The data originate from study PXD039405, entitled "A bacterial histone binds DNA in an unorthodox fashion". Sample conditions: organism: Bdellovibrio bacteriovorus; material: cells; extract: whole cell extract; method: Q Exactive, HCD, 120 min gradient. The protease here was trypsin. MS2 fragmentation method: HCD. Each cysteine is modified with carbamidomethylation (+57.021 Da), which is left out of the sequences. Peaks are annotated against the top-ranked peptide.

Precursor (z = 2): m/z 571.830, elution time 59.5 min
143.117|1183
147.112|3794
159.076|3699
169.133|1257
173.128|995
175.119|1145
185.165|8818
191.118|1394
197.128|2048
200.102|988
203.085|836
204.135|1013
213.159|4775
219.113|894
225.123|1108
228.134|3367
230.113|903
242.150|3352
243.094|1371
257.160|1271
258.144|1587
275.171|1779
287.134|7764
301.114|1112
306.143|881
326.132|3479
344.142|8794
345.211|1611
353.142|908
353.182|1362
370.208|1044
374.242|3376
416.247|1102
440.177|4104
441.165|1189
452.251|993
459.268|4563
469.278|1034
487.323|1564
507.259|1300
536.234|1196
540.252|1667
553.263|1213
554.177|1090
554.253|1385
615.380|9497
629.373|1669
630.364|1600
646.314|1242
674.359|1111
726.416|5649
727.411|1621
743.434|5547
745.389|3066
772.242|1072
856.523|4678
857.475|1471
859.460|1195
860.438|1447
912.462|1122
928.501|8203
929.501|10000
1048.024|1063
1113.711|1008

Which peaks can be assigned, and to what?
147.112 [y1], 275.171 [y2], 374.242 [y3], 487.323 [y4], 615.380 [y6], 743.434 [y7], 856.523 [y8], 159.076 [b2], 287.134 [b3], 257.160 [y2-H2O], 258.144 [y2-NH3], 726.416 [y7-NH3], 242.150 [GAL internal], 370.208 [QLQ internal]

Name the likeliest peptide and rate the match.
SAQLQGALVQK - very high